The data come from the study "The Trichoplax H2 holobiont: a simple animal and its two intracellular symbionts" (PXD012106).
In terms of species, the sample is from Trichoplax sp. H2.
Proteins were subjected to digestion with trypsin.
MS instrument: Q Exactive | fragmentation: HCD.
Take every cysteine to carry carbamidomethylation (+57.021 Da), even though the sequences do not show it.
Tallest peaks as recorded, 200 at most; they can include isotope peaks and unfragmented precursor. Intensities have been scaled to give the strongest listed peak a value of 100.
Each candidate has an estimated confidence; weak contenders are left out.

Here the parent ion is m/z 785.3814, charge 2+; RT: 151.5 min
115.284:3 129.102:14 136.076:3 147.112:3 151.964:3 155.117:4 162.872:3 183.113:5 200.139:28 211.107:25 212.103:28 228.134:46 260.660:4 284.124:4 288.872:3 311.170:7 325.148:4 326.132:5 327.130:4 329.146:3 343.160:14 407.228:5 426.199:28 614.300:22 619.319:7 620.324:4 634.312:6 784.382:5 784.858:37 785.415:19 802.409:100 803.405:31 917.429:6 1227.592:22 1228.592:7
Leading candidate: NLDPNVDPPSNPYK
P(correct): 90%
Formula: C69H104N18O24; Precursor error: +0.7 ppm; Intensity explained: 79%; Bonds covered: 6 of 13; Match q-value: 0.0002; Precursor neutral mass: 1568.748 Da
Identified fragments: 129.102 y1-H2O, 136.076 immonium Y, 147.112 y1, 200.139 a2, 211.107 b2-NH3, 212.103 int(PN), 228.134 b2, 311.170 int(PNV), 325.148 b3-H2O, 326.132 b3-NH3, 327.130 int(DPN), 329.146 int(NVD), 343.160 b3, 407.228 y3, 426.199 int(DPNV), 614.300 y11^2, 802.409 y7, 803.405 y7 isotope, 917.429 y8, 1227.592 y11, 1228.592 y11 isotope